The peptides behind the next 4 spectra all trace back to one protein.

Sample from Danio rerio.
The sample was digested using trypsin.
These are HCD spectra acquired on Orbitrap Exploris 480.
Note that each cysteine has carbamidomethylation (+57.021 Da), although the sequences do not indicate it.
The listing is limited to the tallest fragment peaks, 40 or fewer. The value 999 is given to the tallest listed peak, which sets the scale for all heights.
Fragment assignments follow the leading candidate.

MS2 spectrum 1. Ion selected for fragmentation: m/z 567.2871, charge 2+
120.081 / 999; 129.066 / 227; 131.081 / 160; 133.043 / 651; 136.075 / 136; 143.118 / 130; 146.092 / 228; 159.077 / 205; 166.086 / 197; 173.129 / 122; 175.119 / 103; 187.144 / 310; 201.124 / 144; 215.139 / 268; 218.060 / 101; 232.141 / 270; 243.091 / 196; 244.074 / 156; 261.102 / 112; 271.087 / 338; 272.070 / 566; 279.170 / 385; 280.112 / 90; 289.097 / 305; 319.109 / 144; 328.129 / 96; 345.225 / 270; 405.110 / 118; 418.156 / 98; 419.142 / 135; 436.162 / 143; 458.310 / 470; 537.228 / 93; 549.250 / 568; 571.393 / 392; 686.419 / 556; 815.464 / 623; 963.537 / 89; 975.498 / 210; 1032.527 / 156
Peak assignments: 133.043: immonium C(cam), 815.464: y7, 686.419: y6, 458.310: y4, 571.393: y5, 232.141: y2, 345.225: y3, 975.498: y8, 159.077: b2, 131.081: a2, 1032.527: y9, 319.109: b3, 405.110: int CED, 175.119: y1
Shortlist: {"TGCEDILLGR": "99%"}

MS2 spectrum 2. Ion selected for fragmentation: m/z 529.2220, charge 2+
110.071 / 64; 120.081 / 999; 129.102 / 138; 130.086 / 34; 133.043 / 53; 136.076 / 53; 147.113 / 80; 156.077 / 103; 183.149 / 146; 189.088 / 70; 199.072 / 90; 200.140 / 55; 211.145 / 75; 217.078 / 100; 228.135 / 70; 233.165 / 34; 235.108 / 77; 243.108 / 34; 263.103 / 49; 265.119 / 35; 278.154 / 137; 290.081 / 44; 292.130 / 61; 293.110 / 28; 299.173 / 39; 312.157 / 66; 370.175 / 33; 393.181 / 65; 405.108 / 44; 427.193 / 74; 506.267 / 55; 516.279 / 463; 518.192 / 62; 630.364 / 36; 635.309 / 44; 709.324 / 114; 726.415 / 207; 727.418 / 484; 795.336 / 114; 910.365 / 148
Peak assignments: 120.081: immonium F, 910.365: y7, 129.102: y1-H2O, 278.154: y2, 795.336: y6, 147.113: y1, 235.108: a2, 393.181: y3, 518.192: int DCEI, 506.267: y4, 133.043: immonium C(cam), 263.103: b2, 635.309: y5, 405.108: int DCE, 130.086: y1-NH3
Shortlist: {"FDCEIDMK": "99%"}

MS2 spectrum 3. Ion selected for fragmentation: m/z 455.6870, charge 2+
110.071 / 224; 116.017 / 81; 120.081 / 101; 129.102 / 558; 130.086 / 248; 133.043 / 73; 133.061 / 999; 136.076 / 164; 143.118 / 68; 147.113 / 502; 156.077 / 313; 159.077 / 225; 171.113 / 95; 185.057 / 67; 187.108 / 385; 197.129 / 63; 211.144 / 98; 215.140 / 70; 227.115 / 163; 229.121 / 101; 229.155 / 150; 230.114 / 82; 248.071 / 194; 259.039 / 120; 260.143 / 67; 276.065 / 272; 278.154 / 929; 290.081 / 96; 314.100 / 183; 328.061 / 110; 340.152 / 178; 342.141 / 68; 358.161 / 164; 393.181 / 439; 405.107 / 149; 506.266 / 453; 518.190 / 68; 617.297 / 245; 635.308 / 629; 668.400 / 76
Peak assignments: 278.154: y2, 635.308: y5, 129.102: y1-H2O, 147.113: y1, 506.266: y4, 393.181: y3, 276.065: b2, 130.086: y1-NH3, 617.297: y5-H2O, 248.071: a2, 340.152: int EID-H2O, 358.161: int EID, 405.107: b3, 229.121: int ID, 290.081: int CE, 133.043: immonium C(cam), 518.190: b4, 260.143: y2-H2O
Shortlist: {"DCEIDMK": "99%"}

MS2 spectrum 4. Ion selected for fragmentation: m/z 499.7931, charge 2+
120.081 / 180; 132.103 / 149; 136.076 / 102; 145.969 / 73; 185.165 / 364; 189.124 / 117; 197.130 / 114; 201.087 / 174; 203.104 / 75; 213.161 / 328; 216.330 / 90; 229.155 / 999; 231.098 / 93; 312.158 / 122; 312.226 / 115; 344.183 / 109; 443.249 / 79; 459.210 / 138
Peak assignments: 229.155: y2, 185.165: a2, 213.161: b2, 132.103: y1, 459.210: int TEID, 312.226: b3, 344.183: y3, 231.098: int TE, 443.249: int IVTE, 203.104: int TE-CO
Shortlist: {"VIVTEIDPI": "99%"}

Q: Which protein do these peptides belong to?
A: adenosylhomocysteinase (ahcy, Q803T5).

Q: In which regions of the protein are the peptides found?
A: VIVTEIDPI (240-248), TGCEDILLGR (277-286), FDCEIDMK (303-310), DCEIDMK (304-310).

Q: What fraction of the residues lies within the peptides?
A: 27 of 433 residues covered (6%).